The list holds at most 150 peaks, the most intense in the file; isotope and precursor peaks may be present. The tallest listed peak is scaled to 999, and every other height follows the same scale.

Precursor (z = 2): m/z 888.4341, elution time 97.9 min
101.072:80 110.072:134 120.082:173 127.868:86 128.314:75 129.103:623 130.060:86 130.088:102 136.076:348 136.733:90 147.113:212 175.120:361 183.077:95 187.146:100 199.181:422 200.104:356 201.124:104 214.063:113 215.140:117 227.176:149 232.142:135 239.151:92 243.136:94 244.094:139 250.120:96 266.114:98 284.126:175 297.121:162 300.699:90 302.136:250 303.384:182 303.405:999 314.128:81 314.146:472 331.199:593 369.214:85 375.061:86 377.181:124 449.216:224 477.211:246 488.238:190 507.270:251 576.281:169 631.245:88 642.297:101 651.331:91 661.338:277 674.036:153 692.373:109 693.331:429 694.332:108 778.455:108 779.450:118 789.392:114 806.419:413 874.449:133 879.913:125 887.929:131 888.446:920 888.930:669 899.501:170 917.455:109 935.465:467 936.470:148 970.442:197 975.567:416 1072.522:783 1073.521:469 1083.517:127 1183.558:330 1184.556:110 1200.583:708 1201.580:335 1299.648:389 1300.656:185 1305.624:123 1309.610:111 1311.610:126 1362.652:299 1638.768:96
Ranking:
1) AQNYVQHELGEFQGR (secure, 99%)
PTMs: none; Monoisotopic mass: 1774.8387 Da; Precursor mass error: +8.4 ppm; Matched intensity: 49%; Backbone bonds with an ion: 11 of 14; Protein's organism: Drosophila melanogaster; Observed mass: 1774.854 Da; Residues the ladder does not order: A1-Q2, G10-E11, F12-Q13
Labelled peaks: y9 = 1072.522 | y10 = 1200.583 | b3 = 314.146 | y9 13C = 1073.521 | y8 = 935.465 | y6 = 693.331 | y7 = 806.419 | y11 = 1299.648 | y1 = 175.120 | b2 = 200.104 | immonium Y = 136.076 | y10 13C = 1201.580 | y10-NH3 = 1183.558 | y4 = 507.270 | b4 = 477.211 | a4 = 449.216 | b8 = 970.442 | y11 13C = 1300.656 | immonium F = 120.082 | b5 = 576.281 | b3-NH3 = 297.121 | y8 13C = 936.470 | y2 = 232.142 | immonium H = 110.072 | b9 = 1083.517 | parent-NH3++ = 879.913 | internal-NYV = 377.181 | internal-EL-CO = 215.140 | y7-NH3 = 789.392 | y10-NH3 13C = 1184.556 | y8-H2O = 917.455 | y6 13C = 694.332 | b2-NH3 = 183.077 | internal-EL = 243.136 | immonium Q = 101.072

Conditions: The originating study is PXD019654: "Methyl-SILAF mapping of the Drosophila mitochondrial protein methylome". In terms of species, the sample is from Drosophila melanogaster. The peptides result from digestion with trypsin. For these spectra the fragmentation method was HCD.